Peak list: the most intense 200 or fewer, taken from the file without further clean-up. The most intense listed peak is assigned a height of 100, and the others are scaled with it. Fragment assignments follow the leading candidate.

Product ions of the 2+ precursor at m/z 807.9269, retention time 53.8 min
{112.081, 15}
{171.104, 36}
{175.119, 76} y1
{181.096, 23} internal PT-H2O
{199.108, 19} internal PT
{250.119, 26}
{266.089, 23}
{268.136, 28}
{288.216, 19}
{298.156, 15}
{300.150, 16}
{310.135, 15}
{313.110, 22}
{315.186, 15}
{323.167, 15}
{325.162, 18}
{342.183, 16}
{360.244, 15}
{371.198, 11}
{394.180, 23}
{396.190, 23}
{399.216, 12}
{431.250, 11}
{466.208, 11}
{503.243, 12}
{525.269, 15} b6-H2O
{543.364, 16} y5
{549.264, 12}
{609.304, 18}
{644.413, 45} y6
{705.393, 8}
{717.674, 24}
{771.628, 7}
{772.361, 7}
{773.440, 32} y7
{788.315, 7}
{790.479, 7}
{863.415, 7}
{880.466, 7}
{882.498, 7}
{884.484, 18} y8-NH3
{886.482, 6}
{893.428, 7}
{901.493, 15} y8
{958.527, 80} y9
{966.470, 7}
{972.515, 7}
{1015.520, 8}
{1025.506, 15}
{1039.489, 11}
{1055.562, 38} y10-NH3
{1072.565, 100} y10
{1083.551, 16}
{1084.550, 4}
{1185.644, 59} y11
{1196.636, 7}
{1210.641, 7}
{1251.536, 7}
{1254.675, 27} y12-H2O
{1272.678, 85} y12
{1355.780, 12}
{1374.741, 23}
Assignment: GSPTSLNGQETLAAIR - firm
PTMs: none
Elemental formula: C67H115N21O25
Calculated mass: 1613.8373 Da
Matched intensity: 50%
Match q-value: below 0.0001
Source protein: Predicted permease (Cgl2801, Q8NLY5)
Position in protein: 406-421
Precursor neutral mass: 1613.839 Da
Stretches of unproven order: G1-T4, L12-I15

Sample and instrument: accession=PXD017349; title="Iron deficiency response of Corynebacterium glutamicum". The origin of the sample is Corynebacterium glutamicum ATCC 13032. Experimental condition: strain: ATCC 13032; genotype: wild type; material: cells; medium: glucose minimal medium; time: late exponential phase; treatment: regular iron; dose: 36 µM iron. Peptides were generated by digestion with trypsin. Acquisition instrument: TripleTOF 6600.